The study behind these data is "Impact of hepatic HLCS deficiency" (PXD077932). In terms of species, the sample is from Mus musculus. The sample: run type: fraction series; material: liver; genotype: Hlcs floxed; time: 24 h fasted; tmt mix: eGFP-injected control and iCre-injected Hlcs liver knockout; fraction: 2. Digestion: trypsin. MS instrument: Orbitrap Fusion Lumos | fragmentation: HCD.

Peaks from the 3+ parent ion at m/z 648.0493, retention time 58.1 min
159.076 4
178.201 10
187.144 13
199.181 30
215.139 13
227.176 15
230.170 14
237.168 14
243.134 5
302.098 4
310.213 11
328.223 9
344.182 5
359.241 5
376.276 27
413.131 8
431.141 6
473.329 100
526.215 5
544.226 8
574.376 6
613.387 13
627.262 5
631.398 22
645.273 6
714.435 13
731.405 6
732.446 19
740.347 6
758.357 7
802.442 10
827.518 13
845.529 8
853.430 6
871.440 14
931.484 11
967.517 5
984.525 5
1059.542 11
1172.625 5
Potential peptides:
1. IITLEEGDLILTGTPK[TMT6plex] - confident, 99%
Formula: C85[13C]4H153N18[15N]O28 | Monoisotopic mass: 1941.1237 Da | Precursor mass error: +1.2 ppm | Explained intensity: 79% | Backbone bonds with an ion: 10 of 15 | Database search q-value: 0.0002 | Organism: Mus musculus | Residues the ladder does not order: L4-D8
Peaks accounted for:
159.076 4 internal-TG
178.201 10 ?
187.144 13 internal-IT-CO
199.181 30 a2
215.139 13 internal-IT
227.176 15 b2
230.170 14 cleaved tag
237.168 14 y2^2
243.134 5 internal-LE
302.098 4 internal-EGD
310.213 11 b3-H2O
328.223 9 b3
344.182 5 internal-TLE
359.241 5 ?
376.276 27 y1
413.131 8 ?
431.141 6 internal-EEGD
473.329 100 y2
526.215 5 ?
544.226 8 ?
574.376 6 y3
613.387 13 y4-H2O
627.262 5 ?
631.398 22 y4
645.273 6 ?
714.435 13 y5-H2O
731.405 6 ?
732.446 19 y5
740.347 6 ?
758.357 7 ?
802.442 10 ?
827.518 13 y6-H2O
845.529 8 y6
853.430 6 b8-H2O
871.440 14 b8
931.484 11 ?
967.517 5 ?
984.525 5 b9
1059.542 11 ?
1172.625 5 ?